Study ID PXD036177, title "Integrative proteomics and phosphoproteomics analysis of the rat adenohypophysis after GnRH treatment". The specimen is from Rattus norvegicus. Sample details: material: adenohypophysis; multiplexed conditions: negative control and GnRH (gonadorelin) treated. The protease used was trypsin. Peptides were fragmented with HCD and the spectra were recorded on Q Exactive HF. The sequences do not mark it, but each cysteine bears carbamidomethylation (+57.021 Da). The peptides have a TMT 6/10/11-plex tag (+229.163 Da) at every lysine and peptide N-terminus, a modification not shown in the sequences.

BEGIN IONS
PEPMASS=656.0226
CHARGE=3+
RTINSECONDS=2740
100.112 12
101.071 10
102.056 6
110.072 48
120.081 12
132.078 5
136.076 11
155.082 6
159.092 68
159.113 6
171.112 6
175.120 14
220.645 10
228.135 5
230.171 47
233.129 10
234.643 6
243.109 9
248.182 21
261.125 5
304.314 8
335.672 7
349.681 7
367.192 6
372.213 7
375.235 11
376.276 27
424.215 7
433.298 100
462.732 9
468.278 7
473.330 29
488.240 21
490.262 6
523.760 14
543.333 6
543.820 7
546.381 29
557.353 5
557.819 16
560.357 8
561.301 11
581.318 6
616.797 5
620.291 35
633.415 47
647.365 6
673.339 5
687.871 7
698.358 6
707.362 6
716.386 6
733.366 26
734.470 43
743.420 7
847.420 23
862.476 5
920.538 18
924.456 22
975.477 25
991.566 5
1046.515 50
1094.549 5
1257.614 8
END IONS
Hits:
#1 CTELNQAWTSLGK: 0.99
PTMs: only the fixed ones
Molecular formula: C80[13C]8H142N20[15N]2O26S
Theoretical neutral mass: 1965.0395 Da
Error: +3.3 ppm
Matched intensity: 49%
Backbone bonds with an ion: 8 of 12
Stretches of unproven order: C1-E3, L4-N5, W8-T9
Annotation: imm(Q) at 101.071 | imm(E) at 102.056 | imm(W) at 159.092 | internal LG at 171.112 | internal LN at 228.135 | cleaved tag at 230.171 | internal NQ at 243.109 | y1 at 376.276 | y2 at 433.298 | y3 at 546.381 | b3 at 620.291 | y4 at 633.415 | b5 at 847.420 | y6 at 920.538 | b6 at 975.477 | b7 at 1046.515